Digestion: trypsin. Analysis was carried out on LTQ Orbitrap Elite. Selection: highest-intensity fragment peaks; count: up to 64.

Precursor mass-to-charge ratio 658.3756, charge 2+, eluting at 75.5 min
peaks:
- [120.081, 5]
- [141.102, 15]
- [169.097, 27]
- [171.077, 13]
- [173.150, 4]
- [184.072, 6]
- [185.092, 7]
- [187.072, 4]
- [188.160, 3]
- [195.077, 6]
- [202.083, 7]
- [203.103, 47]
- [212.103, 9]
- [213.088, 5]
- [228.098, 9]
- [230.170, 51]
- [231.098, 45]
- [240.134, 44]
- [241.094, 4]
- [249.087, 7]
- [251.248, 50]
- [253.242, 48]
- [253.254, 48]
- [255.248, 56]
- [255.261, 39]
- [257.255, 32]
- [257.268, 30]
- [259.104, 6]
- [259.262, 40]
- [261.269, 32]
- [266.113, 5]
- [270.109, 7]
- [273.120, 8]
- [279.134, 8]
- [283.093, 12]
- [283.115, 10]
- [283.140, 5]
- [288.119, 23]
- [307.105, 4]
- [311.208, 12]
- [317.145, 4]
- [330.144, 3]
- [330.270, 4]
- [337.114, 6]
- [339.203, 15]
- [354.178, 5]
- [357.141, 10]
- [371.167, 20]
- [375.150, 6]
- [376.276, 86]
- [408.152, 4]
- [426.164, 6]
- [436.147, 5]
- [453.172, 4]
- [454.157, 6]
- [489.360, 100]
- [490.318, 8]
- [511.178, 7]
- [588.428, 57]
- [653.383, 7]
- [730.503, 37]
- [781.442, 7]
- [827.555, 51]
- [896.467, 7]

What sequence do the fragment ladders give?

The precursor at m/z 658.3756, charge 2+, has a neutral mass of 1314.737 Da.

y-ion ladder, read starting at the C-terminus, from H2O plus a proton (19.018):
y1 376.276: +357.258 = K(+229.16)
y2 489.360: +113.084 = L/I
y3 588.428: +99.068 = V
y5 730.503: +142.075 = maybe A + A
y6 827.555: +97.052 = P
From the last y ion to the whole peptide (MH+): 488.19 = a gap, left open

b series (read from the N-terminus; start 1.007, a proton):
b2 231.098: +230.091 = tentatively E + T, or M + V, order unknown
b3 288.119: +57.021 = G
b4 375.150: +87.031 = S

Across the two ladders, b 375.150 to the complement of y 827.555: 114.05 = N

That gives [gap 230.091]GSNP[gap 142.075]VLK[TMT6plex]; these steps do not settle the rest. Read L as L or I.

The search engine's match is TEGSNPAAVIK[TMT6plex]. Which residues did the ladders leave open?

230.091 Da is TE, whose residues add up to 230.090.
142.075 Da is AA, whose residues add up to 142.074.
Peptide mass: 1314.735 Da (calculated).

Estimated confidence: 0.99
Identified fragments:
  203.10 a2
  213.09 b2-18
  230.17 intact tag
  231.10 b2
  240.13 int PAA
  241.09 int GSN-18
  259.10 int GSN
  270.11 b3-18
  283.14 int NPA
  288.12 b3
  339.20 int PAAV
  354.18 int NPAA
  357.14 b4-18
  375.15 b4
  376.28 y1
  489.36 y2
  588.43 y3
  730.50 y5
  827.56 y6